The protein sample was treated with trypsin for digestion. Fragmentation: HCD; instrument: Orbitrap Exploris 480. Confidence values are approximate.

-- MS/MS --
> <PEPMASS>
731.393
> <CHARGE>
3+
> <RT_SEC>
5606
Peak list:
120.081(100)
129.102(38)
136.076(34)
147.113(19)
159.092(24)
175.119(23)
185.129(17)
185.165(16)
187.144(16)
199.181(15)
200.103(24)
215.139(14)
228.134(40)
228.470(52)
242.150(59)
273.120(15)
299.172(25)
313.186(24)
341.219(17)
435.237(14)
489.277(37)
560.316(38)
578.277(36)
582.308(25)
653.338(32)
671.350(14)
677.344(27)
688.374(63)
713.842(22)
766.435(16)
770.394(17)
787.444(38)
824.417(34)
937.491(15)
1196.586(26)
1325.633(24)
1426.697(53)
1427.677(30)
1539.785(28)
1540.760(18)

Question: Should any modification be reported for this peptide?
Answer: None.

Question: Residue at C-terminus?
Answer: Lysine, symbol K.

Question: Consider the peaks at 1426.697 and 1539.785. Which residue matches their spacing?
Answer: With a residue mass of 113.084, leucine or isoleucine (L/I) matches the gap of 113.088.

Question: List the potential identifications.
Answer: AGIVQAIITEDSDLLAFGCKK, probability 0.99

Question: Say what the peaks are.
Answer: Imm-F (120.081), y1-H2O (129.102), y1 (147.113), b3 (242.150), internal VQA (299.172), internal QAI (313.186), b4 (341.219), y4 (435.237), y5 (582.308), y6 (653.338), y13 2+ (713.842), y7 (766.435), y14 2+ (770.394), y11 (1196.586), y12 (1325.633), y13 (1426.697), y14 (1539.785)